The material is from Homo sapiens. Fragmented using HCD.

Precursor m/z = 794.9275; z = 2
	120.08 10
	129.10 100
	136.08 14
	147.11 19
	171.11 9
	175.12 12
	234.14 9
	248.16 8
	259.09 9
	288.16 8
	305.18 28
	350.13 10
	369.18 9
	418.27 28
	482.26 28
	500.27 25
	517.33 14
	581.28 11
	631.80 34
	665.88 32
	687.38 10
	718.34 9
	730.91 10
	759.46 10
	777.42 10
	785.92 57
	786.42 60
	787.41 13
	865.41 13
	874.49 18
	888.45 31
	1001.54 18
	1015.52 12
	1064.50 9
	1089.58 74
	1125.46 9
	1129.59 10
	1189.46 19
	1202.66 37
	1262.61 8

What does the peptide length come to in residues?
Number of residues: 14.

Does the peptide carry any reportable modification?
None.

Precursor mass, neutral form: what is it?
With 1.00728 as the proton mass, (m/z − 1.00728) × 2 = 1587.840 Da.

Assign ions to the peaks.
147.11 is y1, 248.16 is y2, 305.18 is y3, 418.27 is y4, 517.33 is y5, 759.46 is y7, 874.49 is y8, 1089.58 is y10, 1202.66 is y11, 665.88 is y12++, 259.09 is b2, 500.27 is b4, 129.10 is y1-H2O, 288.16 is y3-NH3, 369.18 is b3-H2O, 482.26 is b4-H2O, 785.92 is precursor-H2O++, 171.11 is int. LG, 786.42 is precursor-H2O++ 13C

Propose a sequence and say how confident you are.
* EEKLSQDEIVLGTK (0.99)

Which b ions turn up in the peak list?
b2 and b4.

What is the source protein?
Kinesin light chain 2 (KLC2, Q9H0B6), residues 9 to 22.

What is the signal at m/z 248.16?
What appears at m/z 248.16 is y2, namely the last 2 residues (TK), charge 1+.

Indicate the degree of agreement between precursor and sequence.
The expected m/z is 794.9251, making the error +3.1 ppm.